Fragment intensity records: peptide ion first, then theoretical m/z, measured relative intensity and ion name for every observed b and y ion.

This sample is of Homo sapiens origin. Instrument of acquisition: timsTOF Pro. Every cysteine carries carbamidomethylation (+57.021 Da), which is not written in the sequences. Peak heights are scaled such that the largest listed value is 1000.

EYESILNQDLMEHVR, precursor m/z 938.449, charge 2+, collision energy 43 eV
[509.188, 1000] "b4"
[622.272, 609] "b5"
[671.329, 962] "y5"
[735.356, 505] "b6"
[784.413, 867] "y6"
[899.440, 229] "y7"
[1027.499, 305] "y8"
[1141.542, 486] "y9"
[1254.626, 724] "y10"
[1583.785, 238] "y13"

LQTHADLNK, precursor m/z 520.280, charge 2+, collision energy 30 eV
[560.304, 739] "y5"
[666.321, 1000] "b6"
[697.363, 471] "y6"
[779.405, 355] "b7"
[798.410, 862] "y7"
[893.448, 449] "b8"

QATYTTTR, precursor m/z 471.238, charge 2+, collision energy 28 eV
[301.151, 1000] "b3"
[377.214, 488] "y3"
[478.262, 593] "y4"
[641.325, 602] "y5"
[742.373, 691] "y6"
[813.410, 740] "y7"

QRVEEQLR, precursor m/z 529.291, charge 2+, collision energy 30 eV
[288.203, 860] "y2"
[416.262, 663] "y3"
[513.278, 744] "b4"
[545.304, 384] "y4"
[642.321, 604] "b5"
[674.347, 732] "y5"
[770.379, 1000] "b6"
[773.415, 582] "y6"
[883.463, 686] "b7"